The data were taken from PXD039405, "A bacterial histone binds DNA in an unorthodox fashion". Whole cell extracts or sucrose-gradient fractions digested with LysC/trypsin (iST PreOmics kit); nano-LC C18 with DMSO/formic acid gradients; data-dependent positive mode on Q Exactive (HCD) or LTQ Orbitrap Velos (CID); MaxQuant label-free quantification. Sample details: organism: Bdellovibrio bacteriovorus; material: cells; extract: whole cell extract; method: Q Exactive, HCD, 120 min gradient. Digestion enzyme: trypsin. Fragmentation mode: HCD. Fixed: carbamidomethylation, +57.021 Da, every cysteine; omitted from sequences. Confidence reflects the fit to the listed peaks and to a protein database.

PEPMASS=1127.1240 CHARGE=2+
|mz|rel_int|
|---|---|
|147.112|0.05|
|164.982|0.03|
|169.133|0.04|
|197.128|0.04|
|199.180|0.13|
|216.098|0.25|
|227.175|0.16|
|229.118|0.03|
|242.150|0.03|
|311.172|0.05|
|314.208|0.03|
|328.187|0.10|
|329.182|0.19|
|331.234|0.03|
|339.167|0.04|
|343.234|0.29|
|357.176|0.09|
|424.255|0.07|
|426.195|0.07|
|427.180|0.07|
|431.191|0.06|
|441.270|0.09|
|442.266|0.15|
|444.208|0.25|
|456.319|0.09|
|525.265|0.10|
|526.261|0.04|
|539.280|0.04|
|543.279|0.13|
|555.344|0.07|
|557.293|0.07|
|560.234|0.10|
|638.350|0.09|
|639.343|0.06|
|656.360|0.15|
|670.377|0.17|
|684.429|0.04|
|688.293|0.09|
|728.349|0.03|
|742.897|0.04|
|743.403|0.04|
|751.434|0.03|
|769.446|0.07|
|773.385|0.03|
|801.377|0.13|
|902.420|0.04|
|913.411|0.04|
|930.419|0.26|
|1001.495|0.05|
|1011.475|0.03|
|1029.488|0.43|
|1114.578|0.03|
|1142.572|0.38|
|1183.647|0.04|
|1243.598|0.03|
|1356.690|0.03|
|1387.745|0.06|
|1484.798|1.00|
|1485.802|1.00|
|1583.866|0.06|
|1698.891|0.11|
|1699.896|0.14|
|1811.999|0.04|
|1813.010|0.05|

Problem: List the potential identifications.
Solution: IISQLDVPGFEEQLEVIPVK
Confidence in the match: very high
Other contenders: n/a

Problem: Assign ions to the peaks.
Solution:
147.112 → y1 +K
343.234 → y3 +PV
456.319 → y4 +I
684.429 → y6 +EV
1183.647 → y10
1387.745 → y12 +GF
1484.798 → y13 +P
742.897 → y13^2
1583.866 → y14 +V
227.175 → b2 +II
314.208 → b3 +S
442.266 → b4 +Q
555.344 → b5 +L
670.377 → b6 +D
769.446 → b7 +V
424.255 → b4-H2O
751.434 → b7-H2O
199.180 → a2
311.172 → internal ISQ-H2O
328.187 → internal LDV
329.182 → internal ISQ
357.176 → internal QLD
431.191 → internal PGFE
444.208 → internal SQLD
560.234 → internal PGFEE
688.293 → internal PGFEEQ
743.403 → y13^2 iso1
1485.802 → y13 iso1